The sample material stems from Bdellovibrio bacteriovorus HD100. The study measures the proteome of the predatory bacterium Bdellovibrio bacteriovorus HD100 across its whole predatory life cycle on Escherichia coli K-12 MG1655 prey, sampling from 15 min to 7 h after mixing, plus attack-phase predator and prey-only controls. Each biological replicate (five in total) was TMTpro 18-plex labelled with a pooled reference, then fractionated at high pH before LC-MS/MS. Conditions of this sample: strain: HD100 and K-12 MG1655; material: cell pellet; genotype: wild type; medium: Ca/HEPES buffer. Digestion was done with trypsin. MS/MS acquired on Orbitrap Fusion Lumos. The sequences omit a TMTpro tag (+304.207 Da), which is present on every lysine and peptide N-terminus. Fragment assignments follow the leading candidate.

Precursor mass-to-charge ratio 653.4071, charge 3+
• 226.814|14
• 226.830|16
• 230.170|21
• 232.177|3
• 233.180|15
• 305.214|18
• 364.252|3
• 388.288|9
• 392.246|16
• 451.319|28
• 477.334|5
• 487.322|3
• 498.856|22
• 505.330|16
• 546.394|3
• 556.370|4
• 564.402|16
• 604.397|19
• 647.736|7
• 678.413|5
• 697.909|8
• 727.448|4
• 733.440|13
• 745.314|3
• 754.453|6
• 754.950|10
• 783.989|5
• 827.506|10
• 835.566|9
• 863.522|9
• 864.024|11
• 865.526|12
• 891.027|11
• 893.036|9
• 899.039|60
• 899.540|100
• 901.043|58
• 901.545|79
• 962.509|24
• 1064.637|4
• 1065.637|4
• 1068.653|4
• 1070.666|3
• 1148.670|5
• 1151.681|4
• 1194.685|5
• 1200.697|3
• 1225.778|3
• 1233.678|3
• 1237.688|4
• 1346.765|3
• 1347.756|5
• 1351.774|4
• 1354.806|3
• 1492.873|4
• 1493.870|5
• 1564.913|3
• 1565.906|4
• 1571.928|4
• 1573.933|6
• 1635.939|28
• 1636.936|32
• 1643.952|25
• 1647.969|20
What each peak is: [(305.214, "tag ion"), (364.252, "a1"), (392.246, "b1"), (451.319, "y1"), (477.334, "a2"), (487.322, "b2-H2O"), (498.856, "y3++"), (505.330, "b2"), (546.394, "y2-H2O"), (556.370, "y4++"), (564.402, "y2"), (604.397, "b3"), (647.736, "precursor-NH3+++"), (697.909, "b7++"), (727.448, "y7++"), (733.440, "b4"), (754.453, "b8++"), (754.950, "b8++ isotope"), (783.989, "y8++"), (962.509, "b6"), (1225.778, "y5"), (1354.806, "y6")]
Candidate peptides:
1. SLVENDKLK	very high
Modifications: only the fixed ones | Theoretical neutral mass: 1957.2030 Da | Share of listed intensity explained: 27% | Backbone bonds with an ion: 8 of 8 | Protein match: Phosphoglycerate kinase (pgk, P62410) | Location: 242-250 | Protein's organism: Bdellovibrio bacteriovorus | Neutral mass: 1957.199 Da | Stretches of unproven order: none